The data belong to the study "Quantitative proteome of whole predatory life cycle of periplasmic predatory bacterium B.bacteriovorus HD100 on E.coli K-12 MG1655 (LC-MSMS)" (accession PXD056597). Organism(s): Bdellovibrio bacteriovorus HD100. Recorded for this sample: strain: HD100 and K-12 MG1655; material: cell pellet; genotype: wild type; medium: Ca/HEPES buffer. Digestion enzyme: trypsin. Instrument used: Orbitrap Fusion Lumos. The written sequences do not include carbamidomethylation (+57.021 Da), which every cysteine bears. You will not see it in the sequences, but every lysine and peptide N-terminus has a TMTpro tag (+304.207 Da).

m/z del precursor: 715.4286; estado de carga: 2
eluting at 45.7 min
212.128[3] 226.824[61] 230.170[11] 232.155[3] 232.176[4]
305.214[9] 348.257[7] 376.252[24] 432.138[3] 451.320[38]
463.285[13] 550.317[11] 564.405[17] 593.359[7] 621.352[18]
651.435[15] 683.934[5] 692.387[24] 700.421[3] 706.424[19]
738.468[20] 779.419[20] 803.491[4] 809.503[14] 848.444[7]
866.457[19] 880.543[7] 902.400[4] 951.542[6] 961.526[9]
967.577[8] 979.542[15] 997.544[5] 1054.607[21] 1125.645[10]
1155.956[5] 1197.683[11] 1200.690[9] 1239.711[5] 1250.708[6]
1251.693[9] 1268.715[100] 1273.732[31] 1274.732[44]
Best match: ASSAASSLK - very strong
Modified residues: only the fixed ones; Molecular formula: C49[13C]14H110N12[15N]4O20; Mass error: -0.5 ppm; Matched intensity: 51%; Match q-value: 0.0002; Species: Bdellovibrio bacteriovorus; Residues whose order the peaks leave open: none
Fragment ions: 451.320 is y1, 564.405 is y2, 651.435 is y3, 738.468 is y4, 809.503 is y5, 880.543 is y6, 967.577 is y7, 1054.607 is y8, 376.252 is b1, 463.285 is b2, 550.317 is b3, 621.352 is b4, 692.387 is b5, 779.419 is b6, 866.457 is b7, 979.542 is b8, 848.444 is b7-18, 961.526 is b8-18, 348.257 is a1, 593.359 is a4, 951.542 is a8, 706.424 is prec-18^2, 305.214 is tag ion